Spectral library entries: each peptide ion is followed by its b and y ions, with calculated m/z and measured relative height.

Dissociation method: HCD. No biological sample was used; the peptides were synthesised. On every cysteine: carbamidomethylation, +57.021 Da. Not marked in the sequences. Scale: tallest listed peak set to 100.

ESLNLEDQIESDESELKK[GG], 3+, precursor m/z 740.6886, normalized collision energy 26
#1 217.082 27 <b2>
#2 261.156 54 <y1>
#3 330.166 11 <b3>
#4 359.708 10 <y5 2+>
#5 389.251 44 <y2>
#6 444.209 13 <b4>
#7 502.335 33 <y3>
#8 525.259 22 <y8 2+>
#9 557.293 15 <b5>
#10 589.780 17 <y9 2+>
#11 631.377 27 <y4>
#12 646.322 19 <y10 2+>
#13 686.336 17 <b6>
#14 710.352 14 <y11 2+>
#15 718.409 82 <y5>
#16 767.865 43 <y12 2+>
#17 801.362 12 <b7>
#18 832.386 79 <y13 2+>
#19 847.452 43 <y6>
#20 888.929 58 <y14 2+>
#21 929.421 41 <b8>
#22 945.950 57 <y15 2+>
#23 962.479 39 <y7>
#24 1002.492 28 <y16 2+>
#25 1042.505 22 <b9>
#26 1049.511 100 <y8>
#27 1178.554 85 <y9>
#28 1291.638 17 <y10>

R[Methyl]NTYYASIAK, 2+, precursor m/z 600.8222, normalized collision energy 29
#1 147.113 58 <y1>
#2 218.150 96 <y2>
#3 331.234 14 <y3>
#4 356.674 8 <b5 2+>
#5 386.215 1 <b3>
#6 392.193 18 <b6 2+>
#7 418.266 14 <y4>
#8 435.709 24 <b7 2+>
#9 489.303 6 <y5>
#10 492.251 2 <b8 2+>
#11 527.769 2 <b9 2+>
#12 549.278 15 <b4>
#13 652.366 3 <y6>
#14 712.341 20 <b5>
#15 783.378 36 <b6>
#16 815.430 1 <y7>
#17 870.410 100 <b7>
#18 916.477 1 <y8>
#19 983.495 78 <b8>
#20 1030.520 4 <y9>
#21 1054.532 75 <b9>

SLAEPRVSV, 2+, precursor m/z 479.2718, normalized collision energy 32
#1 118.086 2 <y1>
#2 201.123 33 <b2>
#3 205.118 2 <y2>
#4 272.160 10 <b3>
#5 279.174 3 <y5 2+>
#6 557.341 89 <y5>
#7 686.383 19 <y6>
#8 757.420 100 <y7>

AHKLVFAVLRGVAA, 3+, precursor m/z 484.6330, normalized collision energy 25
#1 161.092 52 <y2>
#2 209.103 34 <b2>
#3 275.179 6 <b5 2+>
#4 337.198 11 <b3>
#5 343.221 14 <y7 2+>
#6 348.713 29 <b6 2+>
#7 378.740 3 <y8 2+>
#8 384.232 48 <b7 2+>
#9 433.766 28 <b8 2+>
#10 450.282 20 <b4>
#11 452.274 4 <y9 2+>
#12 473.283 24 <y5>
#13 490.308 3 <b9 2+>
#14 549.351 29 <b5>
#15 568.359 18 <b10 2+>
#16 586.367 100 <y6>
#17 596.869 23 <b11 2+>
#18 622.398 13 <y12 2+>
#19 646.404 94 <b12 2+>
#20 681.922 81 <b13 2+>
#21 685.436 79 <y7>
#22 690.927 7 <y13 2+>
#23 696.419 15 <b6>
#24 756.473 59 <y8>
#25 767.456 23 <b7>
#26 866.525 7 <b8>
#27 903.541 11 <y9>

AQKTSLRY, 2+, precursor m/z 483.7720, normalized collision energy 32
#1 182.081 3 <y1>
#2 200.103 27 <b2>
#3 328.198 1 <b3>
#4 338.182 4 <y2>
#5 384.224 20 <y6 2+>
#6 393.235 3 <b7 2+>
#7 429.246 3 <b4>
#8 448.253 3 <y7 2+>
#9 451.266 5 <y3>
#10 538.298 29 <y4>
#11 639.346 100 <y5>
#12 767.441 92 <y6>
#13 895.500 2 <y7>

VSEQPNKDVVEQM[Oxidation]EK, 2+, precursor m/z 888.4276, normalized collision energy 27
#1 444.209 40 <b4>
#2 666.827 60 <y11 2+>
#3 680.292 20 <y5>
#4 730.856 20 <y12 2+>
#5 795.377 20 <y13 2+>
#6 838.893 20 <y14 2+>
#7 1096.563 20 <b10>
#8 1225.606 20 <b11>
#9 1332.646 100 <y11>

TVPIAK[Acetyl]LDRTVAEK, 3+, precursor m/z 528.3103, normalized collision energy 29
#1 147.113 6 <y1>
#2 201.123 15 <b2>
#3 276.155 3 <y2>
#4 347.193 4 <y3>
#5 466.264 1 <y8 2+>
#6 518.811 2 <b9 2+>
#7 551.317 3 <y9 2+>
#8 586.835 39 <y10 2+>
#9 643.377 16 <y11 2+>
#10 691.904 100 <y12 2+>
#11 703.410 2 <y6>
#12 818.437 2 <y7>
#13 931.521 2 <y8>
#14 1036.615 3 <b9>
#15 1101.626 1 <y9>
#16 1172.663 4 <y10>
#17 1236.731 3 <b11>

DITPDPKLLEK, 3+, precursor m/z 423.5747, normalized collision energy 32
#1 147.113 31 <y1>
#2 229.118 39 <b2>
#3 276.155 13 <y2>
#4 315.713 3 <y5 2+>
#5 330.166 11 <b3>
#6 364.239 100 <y6 2+>
#7 389.239 17 <y3>
#8 421.753 6 <y7 2+>
#9 470.279 39 <y8 2+>
#10 502.324 35 <y4>
#11 520.803 34 <y9 2+>
#12 630.419 24 <y5>
#13 727.471 90 <y6>
#14 842.498 20 <y7>
#15 939.551 5 <y8>

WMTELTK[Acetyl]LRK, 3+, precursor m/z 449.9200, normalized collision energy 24
#1 147.113 2 <y1>
#2 293.705 2 <y4 2+>
#3 303.214 2 <y2>
#4 318.127 4 <b2>
#5 344.229 4 <y5 2+>
#6 400.771 10 <y6 2+>
#7 416.298 5 <y3>
#8 465.293 10 <y7 2+>
#9 515.816 95 <y8 2+>
#10 581.337 100 <y9 2+>
#11 586.404 5 <y4>
#12 601.324 1 <b9 2+>
#13 687.451 10 <y5>
#14 800.535 7 <y6>
#15 929.578 3 <y7>

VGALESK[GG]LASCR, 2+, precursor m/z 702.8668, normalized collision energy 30
#1 157.097 15 <b2>
#2 175.119 14 <y1>
#3 228.134 60 <b3>
#4 335.150 10 <y2>
#5 341.218 10 <b4>
#6 422.182 45 <y3>
#7 468.240 6 <y7 2+>
#8 470.261 9 <b5>
#9 493.219 47 <y4>
#10 532.761 6 <y8 2+>
#11 557.293 3 <b6>
#12 589.303 26 <y9 2+>
#13 606.303 53 <y5>
#14 624.822 14 <y10 2+>
#15 653.333 23 <y11 2+>
#16 799.431 9 <b7>
#17 848.441 27 <y6>
#18 912.515 8 <b8>
#19 935.473 100 <y7>
#20 983.552 8 <b9>
#21 1064.515 89 <y8>
#22 1070.584 3 <b10>
#23 1177.599 14 <y9>
#24 1305.658 4 <y11>

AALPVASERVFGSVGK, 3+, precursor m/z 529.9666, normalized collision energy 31
#1 143.081 8 <b2>
#2 147.113 3 <y1>
#3 204.134 9 <y2>
#4 256.166 5 <b3>
#5 303.203 2 <y3>
#6 447.256 2 <y5>
#7 533.288 4 <y10 2+>
#8 568.807 25 <y11 2+>
#9 594.325 2 <y6>
#10 618.341 21 <y12 2+>
#11 666.867 100 <y13 2+>
#12 723.409 10 <y14 2+>
#13 758.928 2 <y15 2+>
#14 1065.569 2 <y10>
#15 1136.606 7 <y11>
#16 1235.674 2 <y12>

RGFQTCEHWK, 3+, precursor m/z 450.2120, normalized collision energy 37
#1 147.113 22 <y1>
#2 214.130 30 <b2>
#3 235.629 4 <y3 2+>
#4 245.132 3 <b4 2+>
#5 295.656 2 <b5 2+>
#6 361.198 100 <b3>
#7 380.166 3 <y5 2+>
#8 470.251 27 <y3>
#9 489.257 52 <b4>
#10 494.719 3 <y7 2+>
#11 508.722 2 <b8 2+>
#12 590.305 16 <b5>
#13 599.294 12 <y4>
#14 759.324 17 <y5>
#15 860.372 9 <y6>
#16 879.378 13 <b7>
#17 988.431 1 <y7>

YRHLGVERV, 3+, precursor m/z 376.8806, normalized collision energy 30
#1 229.119 22 <b3 2+>
#2 251.653 2 <y4 2+>
#3 274.187 7 <y2>
#4 285.661 5 <b4 2+>
#5 314.172 9 <b5 2+>
#6 320.172 41 <b2>
#7 336.706 1 <y6 2+>
#8 363.706 2 <b6 2+>
#9 403.230 31 <y3>
#10 405.235 3 <y7 2+>
#11 457.231 88 <b3>
#12 483.286 8 <y8 2+>
#13 502.298 20 <y4>
#14 559.320 100 <y5>
#15 570.315 2 <b4>
#16 627.336 7 <b5>
#17 672.404 12 <y6>

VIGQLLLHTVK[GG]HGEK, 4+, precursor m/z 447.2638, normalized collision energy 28
#1 147.113 5 <y1>
#2 213.160 14 <b2>
#3 276.155 1 <y2>
#4 333.177 5 <y3>
#5 350.521 1 <y8 3+>
#6 425.910 1 <y10 3+>
#7 456.749 4 <y7 2+>
#8 463.605 2 <y11 3+>
#9 470.236 5 <y4>
#10 506.291 2 <y12 3+>
#11 525.278 31 <y8 2+>
#12 562.993 8 <y14 3+>
#13 581.820 29 <y9 2+>
#14 638.362 51 <y10 2+>
#15 694.904 100 <y11 2+>
#16 712.374 6 <y5>
#17 758.933 7 <y12 2+>
#18 787.444 33 <y13 2+>
#19 811.442 4 <y6>
#20 912.490 9 <y7>
#21 1049.549 4 <y8>
#22 1162.633 1 <y9>